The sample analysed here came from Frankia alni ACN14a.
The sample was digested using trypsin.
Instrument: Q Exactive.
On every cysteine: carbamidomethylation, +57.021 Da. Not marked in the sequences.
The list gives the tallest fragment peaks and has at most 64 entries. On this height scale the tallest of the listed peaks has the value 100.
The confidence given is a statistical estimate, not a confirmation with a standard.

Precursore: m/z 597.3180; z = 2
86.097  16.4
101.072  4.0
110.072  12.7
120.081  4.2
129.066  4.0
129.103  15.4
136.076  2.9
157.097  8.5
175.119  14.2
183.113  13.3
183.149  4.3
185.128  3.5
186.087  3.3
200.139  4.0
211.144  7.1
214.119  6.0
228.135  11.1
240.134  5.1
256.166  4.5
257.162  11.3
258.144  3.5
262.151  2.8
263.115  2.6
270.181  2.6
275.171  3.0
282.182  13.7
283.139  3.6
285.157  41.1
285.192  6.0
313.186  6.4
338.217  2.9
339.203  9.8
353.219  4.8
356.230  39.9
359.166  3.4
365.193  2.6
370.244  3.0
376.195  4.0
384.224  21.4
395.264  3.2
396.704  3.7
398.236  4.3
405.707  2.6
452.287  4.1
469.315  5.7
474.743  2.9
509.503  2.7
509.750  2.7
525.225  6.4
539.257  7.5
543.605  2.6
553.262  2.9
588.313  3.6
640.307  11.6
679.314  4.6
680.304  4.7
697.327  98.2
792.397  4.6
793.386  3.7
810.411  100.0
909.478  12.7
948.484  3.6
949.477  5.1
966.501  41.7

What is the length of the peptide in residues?
Peptide length = 12 residues.

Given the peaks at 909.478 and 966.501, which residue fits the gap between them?
Taking the difference yields 57.023, in agreement with glycine (G), residue mass 57.021.

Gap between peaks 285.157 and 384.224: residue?
Gap of 99.067 observed, consistent with residue mass 99.068 for valine (V).

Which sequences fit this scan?
AGVGVIGTYNSR
Match probability: 99%

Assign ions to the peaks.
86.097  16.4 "imm(L/I)"
101.072  4.0 "a2"
110.072  12.7 "?"
120.081  4.2 "?"
129.066  4.0 "b2"
129.103  15.4 "GV-CO internal"
136.076  2.9 "imm(Y)"
157.097  8.5 "GV internal"
175.119  14.2 "y1"
183.113  13.3 "?"
183.149  4.3 "?"
185.128  3.5 "?"
186.087  3.3 "?"
200.139  4.0 "a3"
211.144  7.1 "?"
214.119  6.0 "GVG internal"
228.135  11.1 "b3"
240.134  5.1 "?"
256.166  4.5 "VGV internal"
257.162  11.3 "a4"
258.144  3.5 "?"
262.151  2.8 "y2"
263.115  2.6 "?"
270.181  2.6 "GVI internal"
275.171  3.0 "?"
282.182  13.7 "?"
283.139  3.6 "?"
285.157  41.1 "b4"
285.192  6.0 "?"
313.186  6.4 "GVGV internal"
338.217  2.9 "?"
339.203  9.8 "?"
353.219  4.8 "?"
356.230  39.9 "a5"
359.166  3.4 "y3-NH3"
365.193  2.6 "?"
370.244  3.0 "?"
376.195  4.0 "y3"
384.224  21.4 "b5"
395.264  3.2 "?"
396.704  3.7 "y7-H2O 2+"
398.236  4.3 "?"
405.707  2.6 "y7 2+"
452.287  4.1 "?"
469.315  5.7 "?"
474.743  2.9 "?"
509.503  2.7 "?"
509.750  2.7 "?"
525.225  6.4 "?"
539.257  7.5 "y4"
543.605  2.6 "?"
553.262  2.9 "?"
588.313  3.6 "p-H2O 2+"
640.307  11.6 "y5"
679.314  4.6 "y6-H2O"
680.304  4.7 "y6-NH3"
697.327  98.2 "y6"
792.397  4.6 "y7-H2O"
793.386  3.7 "y7-NH3"
810.411  100.0 "y7"
909.478  12.7 "y8"
948.484  3.6 "y9-H2O"
949.477  5.1 "y9-NH3"
966.501  41.7 "y9"